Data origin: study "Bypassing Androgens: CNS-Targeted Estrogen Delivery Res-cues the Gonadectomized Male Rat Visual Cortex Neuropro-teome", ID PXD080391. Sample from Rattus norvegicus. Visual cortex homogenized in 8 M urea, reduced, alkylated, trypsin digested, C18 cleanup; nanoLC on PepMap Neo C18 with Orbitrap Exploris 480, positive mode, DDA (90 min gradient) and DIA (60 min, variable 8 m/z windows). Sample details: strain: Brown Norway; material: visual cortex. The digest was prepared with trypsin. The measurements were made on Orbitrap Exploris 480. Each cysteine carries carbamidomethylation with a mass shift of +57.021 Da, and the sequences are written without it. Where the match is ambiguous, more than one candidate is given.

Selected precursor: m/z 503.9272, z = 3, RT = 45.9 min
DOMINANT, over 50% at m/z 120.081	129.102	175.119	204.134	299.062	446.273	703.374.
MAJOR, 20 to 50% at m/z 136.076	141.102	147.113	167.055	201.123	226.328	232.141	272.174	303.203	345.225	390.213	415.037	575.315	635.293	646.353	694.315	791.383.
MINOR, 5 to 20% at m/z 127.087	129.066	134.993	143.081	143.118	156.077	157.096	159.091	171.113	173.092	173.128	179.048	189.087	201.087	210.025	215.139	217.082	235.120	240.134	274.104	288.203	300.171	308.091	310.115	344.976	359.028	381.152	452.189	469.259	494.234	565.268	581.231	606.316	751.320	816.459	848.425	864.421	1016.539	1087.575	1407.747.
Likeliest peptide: IGN[Deamidated]HAAEIGAETIGR
Posterior probability: 0.95
Modified residues: deamidation on N3; Elemental formula: C63H104N20O23; Theoretical neutral mass: 1508.7583 Da; Mass error: +1.0 ppm; Cleavages seen: 12 of 14; Species: Rattus norvegicus; Neutral mass: 1508.760 Da; Order taken from the database: I1-G2, N3-H4
Fragment assignments:
y7: 703.37
y4: 446.27
y1: 175.12
y5: 575.32
b7: 694.32
y2: 232.14
y6: 646.35
y3: 345.23
internal-GN[Deamidated]H: 310.12
b9: 864.42
y10: 1016.54
y11: 1087.58
y8: 816.46
b2: 171.11
b6: 565.27
internal-GN[Deamidated]HA: 381.15
a2: 143.12
b5: 494.23